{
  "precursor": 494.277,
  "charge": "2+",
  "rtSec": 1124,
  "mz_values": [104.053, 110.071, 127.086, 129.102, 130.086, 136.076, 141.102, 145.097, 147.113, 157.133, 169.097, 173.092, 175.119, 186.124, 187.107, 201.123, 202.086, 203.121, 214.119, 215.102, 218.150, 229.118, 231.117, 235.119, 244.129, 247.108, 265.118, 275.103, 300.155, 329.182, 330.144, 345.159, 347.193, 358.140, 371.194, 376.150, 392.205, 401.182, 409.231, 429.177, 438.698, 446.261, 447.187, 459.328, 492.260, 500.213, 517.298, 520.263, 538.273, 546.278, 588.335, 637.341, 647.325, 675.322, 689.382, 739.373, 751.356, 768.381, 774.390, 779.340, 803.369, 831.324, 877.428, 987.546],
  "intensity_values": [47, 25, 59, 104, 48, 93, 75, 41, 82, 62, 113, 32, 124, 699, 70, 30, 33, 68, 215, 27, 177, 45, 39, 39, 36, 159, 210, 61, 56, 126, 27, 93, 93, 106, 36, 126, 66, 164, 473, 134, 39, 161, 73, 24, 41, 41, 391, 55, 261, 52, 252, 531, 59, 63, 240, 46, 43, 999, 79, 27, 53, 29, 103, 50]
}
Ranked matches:
* KAAEALDAAK (90%)
Modifications: none
Elemental formula: C42H74N12O15
Matched intensity: 14%
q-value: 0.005
Marked peaks: 147.113 (y1); 218.150 (y2); 517.298 (y5); 588.335 (y6); 129.102 (y1-H2O); 130.086 (y1-NH3); 201.123 (y2-NH3); 987.546 (precursor)

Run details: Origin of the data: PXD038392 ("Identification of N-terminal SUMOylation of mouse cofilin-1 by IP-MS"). Material from Mus musculus was analysed. Neuro-2a cells transfected (His-SUMO1 E95R or Myc-Naa60), denaturing lysis, anti-CFL1 immunoprecipitation, TFA elution, trypsin digestion; nano C18 60 min gradient on Q Exactive HF, DDA HCD, PEAKS search with QTGG remnant. Sample details: strain: Neuro-2a; material: cells; time: 24 h post transfection; medium: DMEM high glucose with 10% FBS; extract: anti-cofilin-1 immunoprecipitate, trypsin digest. Enzyme: trypsin. Data were collected on Q Exactive HF.